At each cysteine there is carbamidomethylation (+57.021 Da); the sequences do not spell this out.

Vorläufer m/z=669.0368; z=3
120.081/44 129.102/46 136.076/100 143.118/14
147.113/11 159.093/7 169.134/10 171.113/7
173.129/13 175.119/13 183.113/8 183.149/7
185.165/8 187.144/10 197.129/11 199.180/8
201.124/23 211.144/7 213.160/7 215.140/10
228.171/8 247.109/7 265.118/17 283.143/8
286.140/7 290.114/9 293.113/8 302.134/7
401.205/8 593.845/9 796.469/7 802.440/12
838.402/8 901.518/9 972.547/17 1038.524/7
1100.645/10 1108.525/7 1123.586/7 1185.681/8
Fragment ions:
| m/z | ion |
|---|---|
| 175.119 | y1 +R |
| 802.440 | y7 |
| 901.518 | y8 +V |
| 972.547 | y9 +A |
| 1100.645 | y10 +K |
| 293.113 | b2 +EY |
| 265.118 | a2 |
| 302.134 | SDV internal |
| 401.205 | SDVV internal |
| 136.076 | immonium Y |
Potential peptides:
* EYLSDVVVKAVSQVAELR	fairly high
PTMs: none
Molecular formula: C89H149N23O29
Calculated mass: 2004.0892 Da
Error: -0.3 ppm
Order not fixed by the main ion series: E1-Y2, L3-V8, S12-L17

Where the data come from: Conditions of this sample: organism: Metallosphaera javensis; material: whole cells; treatment: none (host monoculture). The digestion used trypsin. MS2 spectra: HCD, acquired on Orbitrap Exploris 480.